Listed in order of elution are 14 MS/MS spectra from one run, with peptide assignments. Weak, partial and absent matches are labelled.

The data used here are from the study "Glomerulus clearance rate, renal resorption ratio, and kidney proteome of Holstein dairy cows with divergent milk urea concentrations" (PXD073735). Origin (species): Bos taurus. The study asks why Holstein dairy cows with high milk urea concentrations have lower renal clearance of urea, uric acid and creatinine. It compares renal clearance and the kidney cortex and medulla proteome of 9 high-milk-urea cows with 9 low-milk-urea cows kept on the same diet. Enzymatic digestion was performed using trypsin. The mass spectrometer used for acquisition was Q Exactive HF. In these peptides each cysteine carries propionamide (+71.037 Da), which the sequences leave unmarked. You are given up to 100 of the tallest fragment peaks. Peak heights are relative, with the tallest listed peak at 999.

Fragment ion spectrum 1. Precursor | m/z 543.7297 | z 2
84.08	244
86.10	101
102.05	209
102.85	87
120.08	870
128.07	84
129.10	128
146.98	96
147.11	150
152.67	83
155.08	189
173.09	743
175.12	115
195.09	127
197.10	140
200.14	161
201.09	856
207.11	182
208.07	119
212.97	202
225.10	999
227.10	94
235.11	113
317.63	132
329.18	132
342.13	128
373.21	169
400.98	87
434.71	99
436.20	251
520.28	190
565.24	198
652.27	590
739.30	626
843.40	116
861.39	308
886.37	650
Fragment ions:
  175.12 y1
  436.20 y3
  565.24 y4
  652.27 y5
  739.30 y6
  886.37 y7
  201.09 b2
  317.63 y5-18(2+)
  173.09 a2
  207.11 internal FS-28
  235.11 internal FS
  102.05 imm E
  120.08 imm F
Peptide call: AEFSSESCR
Assignment confidence: almost certain
Elemental formula: C43H67N13O18S

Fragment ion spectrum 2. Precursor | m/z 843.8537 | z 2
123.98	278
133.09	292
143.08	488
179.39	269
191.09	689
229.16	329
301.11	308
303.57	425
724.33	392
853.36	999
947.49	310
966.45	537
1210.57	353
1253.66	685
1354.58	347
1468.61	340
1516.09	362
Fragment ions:
  724.33 y7
  853.36 y8
  966.45 y9
  1354.58 y13
  1468.61 y14
  191.09 a2
Peptide call: SMNGSN(+0.98)EIESSGNTMK
Assignment confidence: about even
Other contenders: SMN(+0.98)GSNEIESSGNTMK - less likely

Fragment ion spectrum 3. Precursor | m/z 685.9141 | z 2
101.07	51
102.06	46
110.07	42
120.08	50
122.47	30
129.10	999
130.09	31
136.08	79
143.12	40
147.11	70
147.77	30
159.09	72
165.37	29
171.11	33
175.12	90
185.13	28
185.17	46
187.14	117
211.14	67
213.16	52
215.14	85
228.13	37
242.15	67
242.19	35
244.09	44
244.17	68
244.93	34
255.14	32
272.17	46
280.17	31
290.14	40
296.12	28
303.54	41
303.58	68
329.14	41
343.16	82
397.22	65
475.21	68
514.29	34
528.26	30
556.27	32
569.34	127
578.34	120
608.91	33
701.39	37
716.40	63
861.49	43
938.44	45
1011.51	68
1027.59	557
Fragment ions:
  175.12 y1
  272.17 y2
  569.34 y5
  716.40 y6
  1027.59 y9
  514.29 y9(2+)
  578.34 y10(2+)
  215.14 b2
  255.14 y2-17
  187.14 a2
  120.08 imm F
Peptide call: TLKPTLFPTVPR picked at isotope +1
Assignment confidence: almost certain
Elemental formula: C65H108N16O16

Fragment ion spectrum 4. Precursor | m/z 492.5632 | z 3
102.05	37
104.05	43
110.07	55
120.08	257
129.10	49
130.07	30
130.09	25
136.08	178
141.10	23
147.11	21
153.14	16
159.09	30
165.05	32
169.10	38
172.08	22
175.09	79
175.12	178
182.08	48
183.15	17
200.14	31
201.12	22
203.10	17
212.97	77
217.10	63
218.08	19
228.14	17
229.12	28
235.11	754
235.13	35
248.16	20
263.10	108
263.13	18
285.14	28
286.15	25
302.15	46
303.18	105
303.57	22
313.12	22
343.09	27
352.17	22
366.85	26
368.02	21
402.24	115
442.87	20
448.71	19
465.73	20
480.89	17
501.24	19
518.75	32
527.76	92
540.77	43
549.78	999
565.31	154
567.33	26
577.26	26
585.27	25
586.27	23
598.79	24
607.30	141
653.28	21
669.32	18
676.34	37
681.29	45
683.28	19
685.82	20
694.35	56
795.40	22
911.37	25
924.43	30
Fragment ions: none
Peptide call: not identified

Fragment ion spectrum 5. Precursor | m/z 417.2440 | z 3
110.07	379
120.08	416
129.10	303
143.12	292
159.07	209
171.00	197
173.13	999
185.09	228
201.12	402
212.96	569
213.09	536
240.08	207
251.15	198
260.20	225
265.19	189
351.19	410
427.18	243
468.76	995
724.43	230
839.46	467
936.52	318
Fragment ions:
  260.20 y2
  724.43 y6
  839.46 y7
  936.52 y8
  468.76 y8(2+)
  201.12 b2
  129.10 y1-18
  173.13 a2
  185.09 internal PD-28
  213.09 internal PD
  251.15 internal LH
  427.18 internal PDVD
  110.07 imm H
Peptide call: ISIPDVDLHLK
Assignment confidence: highly likely
Elemental formula: C57H96N14O17

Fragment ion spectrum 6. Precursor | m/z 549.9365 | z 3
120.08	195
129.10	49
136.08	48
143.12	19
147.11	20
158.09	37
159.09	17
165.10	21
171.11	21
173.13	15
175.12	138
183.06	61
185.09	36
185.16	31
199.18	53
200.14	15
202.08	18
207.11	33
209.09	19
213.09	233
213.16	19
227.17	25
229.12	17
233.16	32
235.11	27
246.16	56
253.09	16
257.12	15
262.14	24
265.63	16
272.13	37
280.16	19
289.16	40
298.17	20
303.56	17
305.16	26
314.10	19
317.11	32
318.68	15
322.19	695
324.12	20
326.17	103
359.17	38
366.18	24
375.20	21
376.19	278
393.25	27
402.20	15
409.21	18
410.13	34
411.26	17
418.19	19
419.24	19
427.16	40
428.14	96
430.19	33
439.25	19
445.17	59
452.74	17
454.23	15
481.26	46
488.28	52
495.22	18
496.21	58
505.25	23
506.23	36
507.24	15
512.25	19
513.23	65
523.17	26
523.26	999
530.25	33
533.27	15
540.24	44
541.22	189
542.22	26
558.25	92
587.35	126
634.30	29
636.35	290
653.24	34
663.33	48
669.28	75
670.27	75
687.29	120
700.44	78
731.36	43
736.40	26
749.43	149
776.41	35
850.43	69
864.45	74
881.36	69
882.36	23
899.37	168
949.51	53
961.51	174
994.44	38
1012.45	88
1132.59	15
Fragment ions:
  175.12 y1
  289.16 y2
  376.19 y3
  523.26 y4
  262.14 y4(2+)
  636.35 y5
  318.68 y5(2+)
  749.43 y6
  864.45 y7
  961.51 y8
  481.26 y8(2+)
  445.17 b4
  558.25 b5
  687.29 b6
  899.37 b8
  1012.45 b9
  158.09 y1-17
  272.13 y2-17
  359.17 y3-17
  505.25 y4-18
  506.23 y4-17
  314.10 b3-17
  427.16 b4-18
  428.14 b4-17
  540.24 b5-18
  541.22 b5-17
  669.28 b6-18
  670.27 b6-17
  881.36 b8-18
  882.36 b8-17
  994.44 b9-18
  530.25 a5
  185.09 internal PD-28
  199.18 internal LI-28
  202.08 internal SN
  207.11 internal FS-28
  213.09 internal PD
  227.17 internal LI
  229.12 internal DL
  235.11 internal FS
  317.11 internal N(+0.98)SN
  326.17 internal PDL
  430.19 internal N(+0.98)SNI
  439.25 internal PDLI
  120.08 imm F
Peptide call: QN(+0.98)SNIEPDLIFSNR
Assignment confidence: highly likely
Elemental formula: C70H110N20O26

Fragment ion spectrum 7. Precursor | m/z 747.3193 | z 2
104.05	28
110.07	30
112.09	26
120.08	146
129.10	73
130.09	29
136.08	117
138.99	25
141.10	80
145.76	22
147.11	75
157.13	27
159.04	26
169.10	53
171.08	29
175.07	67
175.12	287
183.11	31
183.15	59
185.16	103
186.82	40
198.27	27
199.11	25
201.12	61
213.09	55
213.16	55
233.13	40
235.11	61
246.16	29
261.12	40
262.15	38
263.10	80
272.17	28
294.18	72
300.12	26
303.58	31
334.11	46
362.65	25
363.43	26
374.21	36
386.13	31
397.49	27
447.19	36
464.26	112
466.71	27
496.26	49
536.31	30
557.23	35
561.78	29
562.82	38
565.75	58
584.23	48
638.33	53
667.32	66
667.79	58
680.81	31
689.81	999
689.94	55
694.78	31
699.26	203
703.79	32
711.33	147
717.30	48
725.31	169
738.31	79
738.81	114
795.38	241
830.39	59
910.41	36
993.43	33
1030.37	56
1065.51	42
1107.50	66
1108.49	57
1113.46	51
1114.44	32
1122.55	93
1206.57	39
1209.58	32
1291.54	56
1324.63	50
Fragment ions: none
Peptide call: unidentified

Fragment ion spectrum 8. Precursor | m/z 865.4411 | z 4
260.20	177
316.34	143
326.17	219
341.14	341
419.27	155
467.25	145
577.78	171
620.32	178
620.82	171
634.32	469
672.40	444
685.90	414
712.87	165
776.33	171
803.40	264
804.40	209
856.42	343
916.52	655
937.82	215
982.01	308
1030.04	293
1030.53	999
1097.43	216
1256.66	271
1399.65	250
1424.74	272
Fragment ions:
  672.40 y6
  916.52 y8
  1256.66 y11
  1424.74 y13
  712.87 y13(2+)
  1030.04 y19(2+)
  856.42 b8
  577.78 b11(2+)
  634.32 b12(2+)
  620.32 y11-17(2+)
  326.17 internal LDP
  341.14 internal PDQ
Peptide call: AANKENLDPSNLMPPPNQTPAPDQPFPLSTVR picked at isotope +2
Assignment confidence: more likely than not
Other contenders: AANKENLDPSNLMPPPN(+0.98)QTPAPDQPFPLSTVR picked at isotope +1 - less likely

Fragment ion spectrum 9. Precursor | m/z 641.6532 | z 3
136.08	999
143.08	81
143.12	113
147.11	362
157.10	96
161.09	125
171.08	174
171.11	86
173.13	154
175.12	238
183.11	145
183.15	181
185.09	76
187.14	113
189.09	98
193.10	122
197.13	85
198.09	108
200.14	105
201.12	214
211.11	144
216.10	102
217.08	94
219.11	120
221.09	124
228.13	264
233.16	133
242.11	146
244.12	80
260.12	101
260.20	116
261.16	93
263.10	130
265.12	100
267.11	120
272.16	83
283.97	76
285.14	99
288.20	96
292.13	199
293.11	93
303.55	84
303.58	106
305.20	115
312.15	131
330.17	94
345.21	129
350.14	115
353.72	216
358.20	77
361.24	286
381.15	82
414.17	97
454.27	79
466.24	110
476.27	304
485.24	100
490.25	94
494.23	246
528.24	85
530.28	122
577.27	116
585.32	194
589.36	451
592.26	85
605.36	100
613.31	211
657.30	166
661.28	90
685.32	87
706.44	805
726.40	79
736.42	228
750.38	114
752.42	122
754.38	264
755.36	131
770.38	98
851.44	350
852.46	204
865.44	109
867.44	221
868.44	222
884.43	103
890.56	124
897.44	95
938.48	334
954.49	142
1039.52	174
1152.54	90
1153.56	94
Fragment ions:
  147.11 y1
  260.20 y2
  361.24 y3
  476.27 y4
  589.36 y5
  736.42 y6
  851.44 y7
  938.48 y8
  1039.52 y9
  1153.56 y10
  228.13 b2
  657.30 b5
  770.38 b6
  884.43 b7
  211.11 b2-17
  528.24 b9-17(2+)
  200.14 a2
  312.15 internal LDT-18
  330.17 internal LDT
  350.14 internal SDF
Peptide call: LNEH(+15.99)FLNTSDFLDTIK
Assignment confidence: about even

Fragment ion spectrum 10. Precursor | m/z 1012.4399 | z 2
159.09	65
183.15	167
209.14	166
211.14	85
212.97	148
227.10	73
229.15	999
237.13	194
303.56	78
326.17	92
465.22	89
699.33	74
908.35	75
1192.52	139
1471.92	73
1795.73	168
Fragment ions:
  229.15 y2
  237.13 b2
  465.22 b4
  1192.52 b10
  1795.73 b14
  211.14 y2-18
  209.14 a2
  227.10 internal EP
  159.09 imm W
Peptide call: HVPMPSDWNQWNCEPL
Assignment confidence: highly likely
Elemental formula: C90H126N24O26S2

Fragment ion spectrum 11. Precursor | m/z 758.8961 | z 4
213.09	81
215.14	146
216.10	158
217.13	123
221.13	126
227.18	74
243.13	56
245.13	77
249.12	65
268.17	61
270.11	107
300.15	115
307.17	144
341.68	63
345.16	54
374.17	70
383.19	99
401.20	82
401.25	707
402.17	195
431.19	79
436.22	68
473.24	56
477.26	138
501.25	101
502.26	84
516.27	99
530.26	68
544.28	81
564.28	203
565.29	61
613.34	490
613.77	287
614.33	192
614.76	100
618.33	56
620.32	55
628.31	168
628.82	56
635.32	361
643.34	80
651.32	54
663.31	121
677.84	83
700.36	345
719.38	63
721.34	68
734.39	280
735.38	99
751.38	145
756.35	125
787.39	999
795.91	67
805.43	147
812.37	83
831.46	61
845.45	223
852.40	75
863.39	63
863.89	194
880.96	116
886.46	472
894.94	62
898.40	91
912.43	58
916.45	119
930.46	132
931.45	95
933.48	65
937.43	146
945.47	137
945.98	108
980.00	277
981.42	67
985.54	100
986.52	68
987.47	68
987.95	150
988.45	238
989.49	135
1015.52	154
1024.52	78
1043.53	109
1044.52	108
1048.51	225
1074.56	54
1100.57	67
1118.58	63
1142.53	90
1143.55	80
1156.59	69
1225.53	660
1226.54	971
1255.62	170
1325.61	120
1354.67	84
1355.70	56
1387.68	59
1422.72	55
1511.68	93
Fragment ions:
  401.25 y3
  516.27 y4
  307.17 y5(2+)
  700.36 y6
  787.39 y7
  886.46 y8
  985.54 y9
  268.17 b3
  544.28 b5
  643.34 b6
  930.46 b9
  1043.53 b10
  1422.72 b13
  795.91 b15(2+)
  845.45 b16(2+)
  880.96 b17(2+)
  945.47 b18(2+)
  1024.52 b20(2+)
  341.68 y6-18(2+)
  1255.62 y12-17
  628.31 y12-17(2+)
  986.52 y19-18(2+)
  912.43 b9-18
  751.38 b14-18(2+)
  980.00 b19-18(2+)
  1015.52 b20-18(2+)
  300.15 internal VAE
  374.17 internal PFE
  401.20 internal ESAL
  431.19 internal GPFE
  473.24 internal PFEV
Peptide call: IGPFEVESALIEHPAVAESAVVSSPDP(+15.99)IR
Assignment confidence: more likely than not

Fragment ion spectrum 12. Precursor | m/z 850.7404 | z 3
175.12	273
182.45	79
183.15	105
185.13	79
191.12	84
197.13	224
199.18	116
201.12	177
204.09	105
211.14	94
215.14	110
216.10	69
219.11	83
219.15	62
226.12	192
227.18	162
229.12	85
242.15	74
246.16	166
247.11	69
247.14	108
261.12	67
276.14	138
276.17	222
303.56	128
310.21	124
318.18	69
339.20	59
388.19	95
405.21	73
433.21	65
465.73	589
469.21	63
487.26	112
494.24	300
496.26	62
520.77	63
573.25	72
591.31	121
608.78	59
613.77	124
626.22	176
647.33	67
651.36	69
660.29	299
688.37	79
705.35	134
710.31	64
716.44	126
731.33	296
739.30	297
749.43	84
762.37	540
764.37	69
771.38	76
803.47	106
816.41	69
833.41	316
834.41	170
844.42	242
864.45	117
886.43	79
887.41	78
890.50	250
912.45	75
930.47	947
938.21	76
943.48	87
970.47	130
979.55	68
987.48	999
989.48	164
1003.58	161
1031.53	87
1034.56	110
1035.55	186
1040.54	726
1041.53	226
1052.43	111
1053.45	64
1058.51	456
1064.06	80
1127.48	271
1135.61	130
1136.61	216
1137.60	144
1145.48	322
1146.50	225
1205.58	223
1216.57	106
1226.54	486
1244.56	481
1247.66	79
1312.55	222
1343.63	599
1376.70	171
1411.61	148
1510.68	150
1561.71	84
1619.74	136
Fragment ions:
  175.12 y1
  246.16 y2
  660.29 y6
  731.33 y7
  844.42 y8
  943.48 y9
  1040.54 y10
  520.77 y10(2+)
  1031.53 y19(2+)
  626.22 b5
  739.30 b6
  1052.43 b9
  1312.55 b11
  1411.61 b12
  1510.68 b13
Peptide call: FN(-17.03)DEHIPESPYVVPVIAPSDDAR
Assignment confidence: more likely than not

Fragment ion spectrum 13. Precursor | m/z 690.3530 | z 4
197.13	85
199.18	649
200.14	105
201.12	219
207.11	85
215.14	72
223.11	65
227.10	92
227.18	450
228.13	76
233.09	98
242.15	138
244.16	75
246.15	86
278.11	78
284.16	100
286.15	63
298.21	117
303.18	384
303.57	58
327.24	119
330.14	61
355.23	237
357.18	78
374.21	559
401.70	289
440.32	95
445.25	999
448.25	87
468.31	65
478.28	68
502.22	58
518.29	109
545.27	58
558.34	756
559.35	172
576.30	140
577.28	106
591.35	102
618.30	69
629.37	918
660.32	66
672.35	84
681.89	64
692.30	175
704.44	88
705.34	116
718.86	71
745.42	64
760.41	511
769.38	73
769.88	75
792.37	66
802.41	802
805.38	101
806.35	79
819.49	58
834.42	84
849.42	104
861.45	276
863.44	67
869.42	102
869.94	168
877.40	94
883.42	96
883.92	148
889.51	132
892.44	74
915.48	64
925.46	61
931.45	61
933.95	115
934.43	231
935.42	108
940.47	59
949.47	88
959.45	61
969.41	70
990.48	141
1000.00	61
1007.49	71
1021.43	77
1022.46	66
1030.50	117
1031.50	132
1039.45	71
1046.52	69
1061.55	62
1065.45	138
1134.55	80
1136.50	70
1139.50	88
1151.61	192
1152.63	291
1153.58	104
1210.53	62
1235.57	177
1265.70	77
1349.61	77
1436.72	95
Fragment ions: none
Peptide call: no reliable match

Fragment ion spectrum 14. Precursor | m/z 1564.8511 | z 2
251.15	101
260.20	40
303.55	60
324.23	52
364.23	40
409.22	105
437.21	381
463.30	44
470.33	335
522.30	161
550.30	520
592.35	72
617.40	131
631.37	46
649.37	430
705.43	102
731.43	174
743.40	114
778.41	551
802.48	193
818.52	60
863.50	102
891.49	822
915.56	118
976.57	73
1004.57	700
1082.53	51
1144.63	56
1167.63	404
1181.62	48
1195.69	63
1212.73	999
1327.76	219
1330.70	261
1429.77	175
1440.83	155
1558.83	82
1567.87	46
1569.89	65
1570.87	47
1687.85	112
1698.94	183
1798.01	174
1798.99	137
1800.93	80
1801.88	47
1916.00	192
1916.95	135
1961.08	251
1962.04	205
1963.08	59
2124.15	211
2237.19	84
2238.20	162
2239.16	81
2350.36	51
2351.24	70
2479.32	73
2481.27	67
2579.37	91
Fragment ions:
  260.20 y2
  470.33 y4
  617.40 y5
  731.43 y6
  802.48 y7
  915.56 y8
  1212.73 y11
  1327.76 y12
  1440.83 y13
  1569.89 y14
  1698.94 y15
  1798.01 y16
  1961.08 y17
  2124.15 y18
  2237.19 y19
  2479.32 y21
  437.21 b4
  550.30 b5
  649.37 b6
  778.41 b7
  891.49 b8
  1004.57 b9
  1167.63 b10
  1330.70 b11
  1429.77 b12
  1558.83 b13
  1687.85 b14
  1800.93 b15
  1195.69 y11-17
  409.22 a4
  522.30 a5
  863.50 a8
  251.15 internal IH
  324.23 internal PLL
  364.23 internal IHL
  463.30 internal IHLV
  2238.20 y19+i
Peptide call: ADIHLVELLYYVEELDPSLLANFPLLK picked at isotope +1
Assignment confidence: almost certain
Elemental formula: C149H231N31O42